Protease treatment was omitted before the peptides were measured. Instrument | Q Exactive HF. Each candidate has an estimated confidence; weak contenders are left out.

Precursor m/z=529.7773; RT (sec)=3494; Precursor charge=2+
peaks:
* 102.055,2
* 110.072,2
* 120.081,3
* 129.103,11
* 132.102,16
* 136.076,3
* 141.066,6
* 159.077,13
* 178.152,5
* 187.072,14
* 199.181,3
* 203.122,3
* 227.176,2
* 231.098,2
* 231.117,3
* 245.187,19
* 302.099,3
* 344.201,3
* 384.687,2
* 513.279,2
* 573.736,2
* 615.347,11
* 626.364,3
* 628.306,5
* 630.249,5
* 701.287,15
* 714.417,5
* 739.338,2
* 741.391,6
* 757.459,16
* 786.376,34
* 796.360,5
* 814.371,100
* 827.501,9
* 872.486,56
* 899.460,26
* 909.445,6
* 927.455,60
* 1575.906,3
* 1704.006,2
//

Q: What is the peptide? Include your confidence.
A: GEDGDRALLL
Est. probability: 99%

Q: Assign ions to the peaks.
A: 132.102: y1 | 245.187: y2 | 757.459: y7 | 872.486: y8 | 187.072: b2 | 302.099: b3 | 630.249: b6 | 701.287: b7 | 814.371: b8 | 927.455: b9 | 227.176: y2-H2O | 796.360: b8-H2O | 909.445: b9-H2O | 159.077: a2 | 786.376: a8 | 899.460: a9 | 102.055: imm E
Probably co-isolated: MVIVPTREL, 2+, precursor 529.31. Ions: 231.117: b2 | 344.201: b3 | 615.347: y5 | 714.417: y6 | 827.501: y7